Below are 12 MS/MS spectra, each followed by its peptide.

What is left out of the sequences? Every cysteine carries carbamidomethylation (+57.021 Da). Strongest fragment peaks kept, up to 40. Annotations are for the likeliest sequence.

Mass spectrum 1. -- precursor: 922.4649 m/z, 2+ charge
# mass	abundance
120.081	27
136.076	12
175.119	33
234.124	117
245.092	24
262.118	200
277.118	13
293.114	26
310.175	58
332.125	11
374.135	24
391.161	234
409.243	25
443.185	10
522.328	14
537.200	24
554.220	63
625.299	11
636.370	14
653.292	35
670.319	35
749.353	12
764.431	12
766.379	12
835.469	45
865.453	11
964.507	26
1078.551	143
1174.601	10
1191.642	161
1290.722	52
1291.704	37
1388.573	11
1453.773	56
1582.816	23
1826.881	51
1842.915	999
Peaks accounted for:
120.08  immonium F
136.08  immonium Y
234.12  a2
245.09  b2-NH3
262.12  b2
277.12  FE internal
293.11  EY internal
310.18  y2
374.14  b3-NH3
391.16  b3
409.24  y3
443.19  NEAQ internal
522.33  y4
537.20  b4-NH3
554.22  b4
625.30  a5
636.37  y5
653.29  b5
749.35  b6-NH3
764.43  y6
766.38  b6
835.47  y7
865.45  y14++
964.51  y8
1078.55  y9
1174.60  y10-NH3
1191.64  y10
1290.72  y11
1453.77  y12
1582.82  y13
Leading candidate: NFEYVINEAQNLVYK
P(correct): 99%

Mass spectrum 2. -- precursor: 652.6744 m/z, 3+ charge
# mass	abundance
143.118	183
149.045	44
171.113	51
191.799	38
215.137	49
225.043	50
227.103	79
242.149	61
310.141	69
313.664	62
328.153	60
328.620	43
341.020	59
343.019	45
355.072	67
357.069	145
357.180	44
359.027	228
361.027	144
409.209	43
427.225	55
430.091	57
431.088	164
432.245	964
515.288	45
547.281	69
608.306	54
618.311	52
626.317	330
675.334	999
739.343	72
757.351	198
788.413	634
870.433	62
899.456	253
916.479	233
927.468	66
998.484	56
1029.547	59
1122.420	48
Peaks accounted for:
143.12  a2
171.11  b2
227.10  PE internal
242.15  LQ internal
310.14  PET-H2O internal
328.15  PET internal
357.18  IGAD internal
432.25  y4
515.29  y10++
547.28  y5
618.31  y6
626.32  PETVAQ internal
675.33  y7
788.41  y8
899.46  y9-NH3
916.48  y9
927.47  b9
1029.55  y10
Leading candidate: GLPETVAQMLQIGADPSTK
P(correct): 90%

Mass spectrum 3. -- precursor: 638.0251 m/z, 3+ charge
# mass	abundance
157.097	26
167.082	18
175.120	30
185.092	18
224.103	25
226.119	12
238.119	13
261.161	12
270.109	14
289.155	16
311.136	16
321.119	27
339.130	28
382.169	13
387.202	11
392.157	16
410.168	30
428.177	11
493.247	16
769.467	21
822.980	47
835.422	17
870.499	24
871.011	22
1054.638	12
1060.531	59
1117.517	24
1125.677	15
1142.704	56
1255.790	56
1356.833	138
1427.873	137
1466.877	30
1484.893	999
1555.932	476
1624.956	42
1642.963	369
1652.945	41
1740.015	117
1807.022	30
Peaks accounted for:
157.10  PS-CO internal
167.08  PS-H2O internal
175.12  y1
185.09  PS internal
270.11  b3
339.13  b4-H2O
410.17  b5-H2O
428.18  b5
769.47  y7-NH3
1054.64  y10-NH3
1125.68  y11-NH3
1142.70  y11
1255.79  y12
1356.83  y13
1427.87  y14
1466.88  y15-H2O
1484.89  y15
1555.93  y16
1624.96  y17-H2O
1642.96  y17
1740.02  y18
Leading candidate: DGPSAGATIATALASLALRR
P(correct): 90%

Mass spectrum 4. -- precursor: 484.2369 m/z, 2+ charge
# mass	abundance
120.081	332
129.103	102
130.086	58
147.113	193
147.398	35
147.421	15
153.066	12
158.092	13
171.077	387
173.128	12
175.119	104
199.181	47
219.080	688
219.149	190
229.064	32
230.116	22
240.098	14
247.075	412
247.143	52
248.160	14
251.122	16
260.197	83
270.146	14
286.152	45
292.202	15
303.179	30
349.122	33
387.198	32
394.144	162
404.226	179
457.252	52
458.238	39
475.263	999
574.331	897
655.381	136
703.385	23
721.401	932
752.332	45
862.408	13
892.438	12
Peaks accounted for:
120.08  immonium F
158.09  y1-NH3
175.12  y1
219.08  a2
219.15  FV-CO internal
229.06  b2-H2O
230.12  TQ internal
247.08  b2
247.14  FV internal
286.15  y2-NH3
303.18  y2
387.20  y3-NH3
394.14  b3
404.23  y3
457.25  y4-H2O
458.24  y4-NH3
475.26  y4
574.33  y5
703.39  y6-H2O
721.40  y6
Leading candidate: DMFVATQR
P(correct): 99%

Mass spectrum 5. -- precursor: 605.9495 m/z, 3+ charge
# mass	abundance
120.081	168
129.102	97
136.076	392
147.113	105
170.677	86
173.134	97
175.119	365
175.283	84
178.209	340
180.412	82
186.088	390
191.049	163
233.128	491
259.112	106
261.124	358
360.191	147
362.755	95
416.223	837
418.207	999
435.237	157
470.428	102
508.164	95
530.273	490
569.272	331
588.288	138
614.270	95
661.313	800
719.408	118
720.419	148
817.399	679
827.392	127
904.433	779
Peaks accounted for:
136.08  immonium Y
175.12  y1
186.09  b2
416.22  y4
530.27  y5
661.31  y6
817.40  y8
904.43  y9
Leading candidate: GQATDYYLSGVMNPSGR
P(correct): 90%

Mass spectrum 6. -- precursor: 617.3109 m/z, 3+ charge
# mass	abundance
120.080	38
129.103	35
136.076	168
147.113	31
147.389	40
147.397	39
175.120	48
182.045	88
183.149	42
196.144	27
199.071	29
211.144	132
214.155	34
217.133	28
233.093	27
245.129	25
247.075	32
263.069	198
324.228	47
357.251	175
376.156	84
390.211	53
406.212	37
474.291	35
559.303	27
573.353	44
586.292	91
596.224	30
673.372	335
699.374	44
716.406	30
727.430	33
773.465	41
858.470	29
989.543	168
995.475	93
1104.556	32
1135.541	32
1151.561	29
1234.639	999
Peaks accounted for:
129.10  y1-H2O
136.08  immonium Y
147.11  y1
199.07  b2-CH4SO
263.07  b2
324.23  LPL internal
376.16  b3
406.21  y3
586.29  b5
673.37  y6
699.37  b6
1151.56  y10
Leading candidate: DM[Oxidation]LPLIYNSNPGLMQK
P(correct): 90%

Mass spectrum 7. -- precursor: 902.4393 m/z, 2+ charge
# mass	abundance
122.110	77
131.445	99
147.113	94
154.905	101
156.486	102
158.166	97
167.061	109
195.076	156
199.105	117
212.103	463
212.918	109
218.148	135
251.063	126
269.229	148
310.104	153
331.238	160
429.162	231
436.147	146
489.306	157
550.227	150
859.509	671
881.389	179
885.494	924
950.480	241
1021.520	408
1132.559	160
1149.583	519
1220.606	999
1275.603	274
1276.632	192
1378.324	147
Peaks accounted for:
147.11  y1
195.08  b2-NH3
212.10  b2
218.15  y2
310.10  b3-NH3
331.24  y3
489.31  y5
950.48  y9
1021.52  y10
1132.56  y11-NH3
1149.58  y11
1220.61  y12
Leading candidate: NPDGSLAQAAMMQSALAK
P(correct): 99%

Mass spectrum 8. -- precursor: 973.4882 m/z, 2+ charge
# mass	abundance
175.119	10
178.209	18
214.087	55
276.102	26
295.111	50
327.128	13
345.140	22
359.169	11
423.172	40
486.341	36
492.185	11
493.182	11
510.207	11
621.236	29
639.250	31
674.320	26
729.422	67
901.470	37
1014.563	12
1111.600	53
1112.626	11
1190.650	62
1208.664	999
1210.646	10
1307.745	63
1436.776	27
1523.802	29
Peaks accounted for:
175.12  y1
276.10  M[Oxidation]Q internal
295.11  b2
327.13  QSE-H2O internal
345.14  QSE internal
359.17  b3-CH4SO
423.17  b3
486.34  y4
492.19  b4-H2O
493.18  b4-NH3
510.21  b4
621.24  b5-H2O
639.25  b5
674.32  b6-CH4SO
729.42  y6
901.47  y8
1014.56  y9
1111.60  y10
1190.65  y11-H2O
1208.66  y11
1307.75  y12
1436.78  y13
1523.80  y14
Leading candidate: FM[Oxidation]QSEVPPLGDQDVLVR
P(correct): 99%

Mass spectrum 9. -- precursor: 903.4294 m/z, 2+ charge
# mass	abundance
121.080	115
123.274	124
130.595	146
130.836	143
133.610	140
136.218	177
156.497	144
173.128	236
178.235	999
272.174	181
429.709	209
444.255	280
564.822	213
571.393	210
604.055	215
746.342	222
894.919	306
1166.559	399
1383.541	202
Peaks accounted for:
173.13  a2
272.17  y2
444.26  y4
746.34  y13++
894.92  precursor-NH3++
1166.56  y10
Leading candidate: SINTSHDEQNHVATPR
P(correct): 90%

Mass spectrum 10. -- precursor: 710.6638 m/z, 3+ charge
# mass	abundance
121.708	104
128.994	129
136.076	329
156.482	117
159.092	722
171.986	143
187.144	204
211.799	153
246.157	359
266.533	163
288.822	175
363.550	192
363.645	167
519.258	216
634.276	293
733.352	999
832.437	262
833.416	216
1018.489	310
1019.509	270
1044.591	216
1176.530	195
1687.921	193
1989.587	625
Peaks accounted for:
136.08  immonium Y
159.09  immonium W
246.16  y2
519.26  y5
634.28  y6
733.35  y7
1018.49  y9
Leading candidate: NYFESTDGVVWVVDSADAR
P(correct): 90%

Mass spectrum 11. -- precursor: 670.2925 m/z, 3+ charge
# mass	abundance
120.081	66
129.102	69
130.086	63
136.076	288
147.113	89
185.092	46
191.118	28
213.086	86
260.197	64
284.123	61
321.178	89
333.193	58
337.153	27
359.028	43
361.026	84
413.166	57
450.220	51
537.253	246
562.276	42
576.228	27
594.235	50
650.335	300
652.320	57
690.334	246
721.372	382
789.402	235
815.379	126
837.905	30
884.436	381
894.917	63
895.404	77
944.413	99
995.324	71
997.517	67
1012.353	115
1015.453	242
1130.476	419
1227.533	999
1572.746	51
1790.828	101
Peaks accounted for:
120.08  immonium F
129.10  y1-H2O
130.09  y1-NH3
136.08  immonium Y
147.11  y1
191.12  a2
321.18  y3
450.22  y4
537.25  y5
576.23  b5-H2O
594.24  b5
650.34  y6
721.37  y7
884.44  y8
995.32  b8-NH3
997.52  y9
1012.35  b8
Leading candidate: AFCNTCEELYALSESSK
P(correct): 99%

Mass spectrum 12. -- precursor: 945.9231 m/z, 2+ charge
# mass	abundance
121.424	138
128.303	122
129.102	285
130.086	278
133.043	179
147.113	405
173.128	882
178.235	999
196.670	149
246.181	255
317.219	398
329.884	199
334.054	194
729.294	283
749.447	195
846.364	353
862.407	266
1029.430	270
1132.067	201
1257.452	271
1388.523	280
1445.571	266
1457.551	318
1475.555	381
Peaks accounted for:
129.10  y1-H2O
130.09  y1-NH3
133.04  immonium C(cam)
147.11  y1
173.13  a2
246.18  y2
317.22  y3
862.41  y8
1029.43  b9
1388.52  b12
1457.55  b13-H2O
1475.56  b13
Leading candidate: SICSDSHEIDEDSVAVK
P(correct): 90%

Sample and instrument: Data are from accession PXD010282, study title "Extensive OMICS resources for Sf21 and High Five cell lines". Species listed for the study: Spodoptera frugiperda and Trichoplusia ni. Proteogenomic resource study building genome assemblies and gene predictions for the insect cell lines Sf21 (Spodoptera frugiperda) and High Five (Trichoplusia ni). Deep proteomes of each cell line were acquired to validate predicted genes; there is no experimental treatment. Protease: trypsin. The peak lists were processed by MaxQuant, which moves fragments of known charge to their 1+ m/z.